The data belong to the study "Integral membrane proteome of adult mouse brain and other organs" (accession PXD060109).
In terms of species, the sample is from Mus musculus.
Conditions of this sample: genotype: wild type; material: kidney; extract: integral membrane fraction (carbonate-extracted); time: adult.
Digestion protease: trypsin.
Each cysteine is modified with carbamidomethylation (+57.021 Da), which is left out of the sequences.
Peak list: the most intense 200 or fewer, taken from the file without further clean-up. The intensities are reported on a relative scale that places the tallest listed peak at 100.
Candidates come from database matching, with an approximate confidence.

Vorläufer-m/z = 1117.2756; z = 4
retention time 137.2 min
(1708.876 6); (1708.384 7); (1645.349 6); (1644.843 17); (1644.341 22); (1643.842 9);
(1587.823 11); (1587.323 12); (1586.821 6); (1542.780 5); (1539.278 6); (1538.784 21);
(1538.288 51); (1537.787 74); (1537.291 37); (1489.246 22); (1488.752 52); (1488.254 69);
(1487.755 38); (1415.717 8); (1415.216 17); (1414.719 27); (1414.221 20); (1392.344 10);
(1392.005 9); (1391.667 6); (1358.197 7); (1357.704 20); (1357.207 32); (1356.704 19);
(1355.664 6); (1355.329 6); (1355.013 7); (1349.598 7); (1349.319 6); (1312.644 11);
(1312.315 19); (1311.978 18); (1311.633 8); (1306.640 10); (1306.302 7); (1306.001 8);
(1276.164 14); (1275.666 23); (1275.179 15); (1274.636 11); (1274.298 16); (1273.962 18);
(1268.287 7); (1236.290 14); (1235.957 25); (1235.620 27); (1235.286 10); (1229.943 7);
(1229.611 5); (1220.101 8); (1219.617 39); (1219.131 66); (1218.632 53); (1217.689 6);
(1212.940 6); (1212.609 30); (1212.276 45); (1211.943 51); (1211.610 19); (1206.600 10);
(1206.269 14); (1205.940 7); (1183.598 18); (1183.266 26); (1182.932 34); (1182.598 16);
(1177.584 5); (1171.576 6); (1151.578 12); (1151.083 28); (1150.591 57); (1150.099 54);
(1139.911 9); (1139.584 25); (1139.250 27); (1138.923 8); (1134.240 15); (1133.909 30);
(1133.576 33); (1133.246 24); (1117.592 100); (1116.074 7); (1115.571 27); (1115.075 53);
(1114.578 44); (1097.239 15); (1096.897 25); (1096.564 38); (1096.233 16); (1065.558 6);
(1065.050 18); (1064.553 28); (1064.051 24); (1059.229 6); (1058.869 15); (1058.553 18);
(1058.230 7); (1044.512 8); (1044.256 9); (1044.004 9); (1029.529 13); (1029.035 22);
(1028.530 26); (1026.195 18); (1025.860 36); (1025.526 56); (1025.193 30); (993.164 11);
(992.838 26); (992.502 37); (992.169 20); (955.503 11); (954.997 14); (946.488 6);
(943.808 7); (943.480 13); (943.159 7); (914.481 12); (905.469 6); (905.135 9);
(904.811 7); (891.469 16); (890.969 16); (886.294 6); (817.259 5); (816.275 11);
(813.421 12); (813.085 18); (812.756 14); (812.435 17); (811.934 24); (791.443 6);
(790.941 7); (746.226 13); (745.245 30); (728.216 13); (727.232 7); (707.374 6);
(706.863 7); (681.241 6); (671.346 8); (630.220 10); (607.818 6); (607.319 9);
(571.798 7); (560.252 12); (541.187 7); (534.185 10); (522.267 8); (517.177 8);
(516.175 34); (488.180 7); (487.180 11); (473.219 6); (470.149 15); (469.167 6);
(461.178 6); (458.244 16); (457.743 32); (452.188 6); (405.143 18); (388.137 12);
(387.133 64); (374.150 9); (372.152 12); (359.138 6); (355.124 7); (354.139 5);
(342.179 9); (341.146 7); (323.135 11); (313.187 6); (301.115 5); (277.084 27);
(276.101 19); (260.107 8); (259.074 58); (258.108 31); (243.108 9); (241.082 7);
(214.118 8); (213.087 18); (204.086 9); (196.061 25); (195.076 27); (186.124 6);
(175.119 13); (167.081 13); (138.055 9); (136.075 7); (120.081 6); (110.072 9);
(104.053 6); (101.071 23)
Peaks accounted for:
ion	m/z
y1+ +R	175.119
y8+	914.481
y8++	457.743
y9++ +E	522.267
y10++ +V	571.798
y11++ +A	607.319
y12++ +Q	671.346
y13++ +A	706.863
y15++ +PL	811.934
y17++ +GT	890.969
y18++ +Q	954.997
y19++ +F	1028.530
y20++ +A	1064.051
y21++ +T	1114.578
y22++ +A	1150.099
y23++ +H	1218.632
y23+++	812.756
y24++ +L	1275.179
y25++ +Y	1356.704
y25+++	904.811
y26++ +D	1414.221
y26+++	943.159
y27++ +F	1487.755
y27+++	992.169
y28++ +V	1537.291
y28+++	1025.193
y29++ +V	1586.821
y29+++	1058.230
y30++ +N	1643.842
y30+++	1096.233
y31+++ +Q	1138.923
y32+++ +M	1182.598
y33+++ +S	1211.610
y34+++ +A	1235.286
y36+++ +ND	1311.633
b2+ +EM[Oxidation]	277.084
b3+ +Q	405.143
b4+ +E	534.185
y18-NH3++	946.488
b2-CH4SO+	213.087
b2-H2O+	259.074
b3-CH4SO+	341.146
b3-H2O+	387.133
b4-H2O+	516.175
b5-H2O+	630.220
b6-H2O+	745.245
b6-NH3+	746.226
b7-H2O+	816.275
b7-NH3+	817.259
int NV-CO	186.124
int NV	214.118
int QN	243.108
int QE	258.108
int MQ	260.107
int M[Oxidation]Q	276.101
int NDA	301.115
int NVV	313.187
int QNV	342.179
int QEN	372.152
int MQN	374.150
int MQNV	473.219
int QEND	487.180
imm(Q)	101.071
imm(M)	104.053
imm(H)	110.072
imm(F)	120.081
imm(Y)	136.075
b3-H2O+ M+1	388.137
y8++ M+1	458.244
int QEND M+1	488.180
b4-H2O+ M+1	517.177
y11++ M+1	607.818
y15++ M+1	812.435
y23+++ M+1	813.085
y23+++ M+2	813.421
y17++ M+1	891.469
y18++ M+1	955.503
y27+++ M+1	992.502
y27+++ M+2	992.838
y27+++ M+3	993.164
y28+++ M+1	1025.526
y28+++ M+2	1025.860
y28+++ M+3	1026.195
y19++ M+1	1029.035
y19++ M+2	1029.529
y20++ M+1	1064.553
y20++ M+2	1065.050
y20++ M+3	1065.558
y30+++ M+1	1096.564
y30+++ M+2	1096.897
y30+++ M+3	1097.239
y21++ M+1	1115.075
y21++ M+2	1115.571
y21++ M+3	1116.074
y31+++ M+1	1139.250
y31+++ M+2	1139.584
y31+++ M+3	1139.911
y22++ M+1	1150.591
y22++ M+2	1151.083
y22++ M+3	1151.578
y32+++ M+1	1182.932
y32+++ M+2	1183.266
y32+++ M+3	1183.598
y33+++ M+1	1211.943
y33+++ M+2	1212.276
y33+++ M+3	1212.609
y23++ M+1	1219.131
y34+++ M+1	1235.620
y34+++ M+2	1235.957
y34+++ M+3	1236.290
y36+++ M+1	1311.978
y36+++ M+2	1312.315
y36+++ M+3	1312.644
y25++ M+1	1357.207
y25++ M+2	1357.704
y25++ M+3	1358.197
y26++ M+1	1414.719
y26++ M+2	1415.216
y26++ M+3	1415.717
y27++ M+1	1488.254
y27++ M+2	1488.752
y27++ M+3	1489.246
y28++ M+1	1537.787
y28++ M+2	1538.288
y28++ M+3	1538.784
y29++ M+1	1587.323
y29++ M+2	1587.823
y30++ M+1	1644.341
y30++ M+2	1644.843
y30++ M+3	1645.349
Proposed peptide: EM[Oxidation]QENDASMQNVVFDYLHATAFQGTPLAQAVEGPSENVRR
Assignment confidence: very strong
Molecular formula: C190H293N55O66S2
Calculated mass: 4465.0703 Da
Mass error: +0.7 ppm
Cleavages seen: 29 of 39
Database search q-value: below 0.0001
Protein match: Cytochrome b-c1 complex subunit 1, mitochondrial (Uqcrc1, Q9CZ13)
Location: 171-210
Organism: Mus musculus
Measured neutral mass: 4465.073 Da